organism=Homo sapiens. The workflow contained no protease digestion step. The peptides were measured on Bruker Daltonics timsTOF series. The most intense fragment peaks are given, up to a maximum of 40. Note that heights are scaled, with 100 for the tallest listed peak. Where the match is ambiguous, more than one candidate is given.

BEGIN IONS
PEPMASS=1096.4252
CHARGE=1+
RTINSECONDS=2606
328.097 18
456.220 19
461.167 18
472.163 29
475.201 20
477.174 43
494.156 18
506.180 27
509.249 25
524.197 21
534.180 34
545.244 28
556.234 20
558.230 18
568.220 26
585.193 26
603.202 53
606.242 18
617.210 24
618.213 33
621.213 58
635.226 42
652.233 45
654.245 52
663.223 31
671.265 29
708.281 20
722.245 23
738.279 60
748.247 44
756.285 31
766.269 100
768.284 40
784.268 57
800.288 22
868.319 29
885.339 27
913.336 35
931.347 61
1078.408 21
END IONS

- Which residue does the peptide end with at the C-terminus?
  F, that is, phenylalanine.

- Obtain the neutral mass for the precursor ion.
  The value is 1095.418 Da, the product of (m/z − 1.00728) and 1.

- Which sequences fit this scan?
  MEDTGSYFF (99%)

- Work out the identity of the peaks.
  477.174: b4, 534.180: b5 +G, 621.213: b6 +S, 784.268: b7 +Y, 931.347: b8 +F, 545.244: y4-H2O, 603.202: b6-H2O, 766.269: b7-H2O, 913.336: b8-H2O, 506.180: a5, 756.285: a7, 1078.408: parent-H2O

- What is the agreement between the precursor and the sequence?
  Theory gives m/z 1096.4292; the error is then -3.6 ppm.

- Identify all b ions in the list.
  b4, b5, b6, b7 and b8.

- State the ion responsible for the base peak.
  m/z 766.269 = b7-H2O; the first 7 residues (MEDTGSY), charge 1+ after loss of water.